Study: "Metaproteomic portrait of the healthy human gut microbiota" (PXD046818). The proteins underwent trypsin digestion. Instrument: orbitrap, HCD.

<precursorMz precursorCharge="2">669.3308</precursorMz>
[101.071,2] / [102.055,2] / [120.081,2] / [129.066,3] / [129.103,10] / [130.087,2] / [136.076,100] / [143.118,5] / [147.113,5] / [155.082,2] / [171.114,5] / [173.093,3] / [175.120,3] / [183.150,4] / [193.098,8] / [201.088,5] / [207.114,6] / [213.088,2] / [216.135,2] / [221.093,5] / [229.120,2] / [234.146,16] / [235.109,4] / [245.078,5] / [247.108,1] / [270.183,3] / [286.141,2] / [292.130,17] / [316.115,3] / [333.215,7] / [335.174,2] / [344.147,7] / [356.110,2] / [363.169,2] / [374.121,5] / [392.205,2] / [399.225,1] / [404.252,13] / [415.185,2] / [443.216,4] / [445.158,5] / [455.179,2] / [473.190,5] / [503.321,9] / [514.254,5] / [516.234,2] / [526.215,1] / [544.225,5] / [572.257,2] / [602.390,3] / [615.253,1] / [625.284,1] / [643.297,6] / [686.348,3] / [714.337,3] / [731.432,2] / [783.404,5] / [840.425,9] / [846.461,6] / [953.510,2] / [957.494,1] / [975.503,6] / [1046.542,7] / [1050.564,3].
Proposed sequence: AGYAEDEVVAVSK
Chance of being right: 99%
Could also be: none
Mods: none
Monoisotopic mass: 1336.6511 Da
Mass error: -3.0 ppm
Explained intensity: 81%
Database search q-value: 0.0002
Residues the ladder does not order: A1-G2
Peak annotations: a2 (101.071), Imm-E (102.055), b2 (129.066), y1-H2O (129.103), y1-NH3 (130.087), Imm-Y (136.076), VA-CO internal (143.118), y1 (147.113), VA internal (171.114), AE-CO internal (173.093), GY-CO internal (193.098), AE internal (201.088), YA-CO internal (207.114), y2-H2O (216.135), GY internal (221.093), EV internal (229.120), y2 (234.146), YA internal (235.109), ED internal (245.078), VVA internal (270.183), b3 (292.130), AED internal (316.115), y3 (333.215), a4 (335.174), DEV internal (344.147), EDE-H2O internal (356.110), b4 (363.169), EDE internal (374.121), EVVA internal (399.225), y4 (404.252), DEVV internal (443.216), AEDE internal (445.158), EDEV internal (473.190), y5 (503.321), y6 (602.390), y7 (731.432), y8 (846.461), y9-H2O (957.494), y9 (975.503), y10 (1046.542)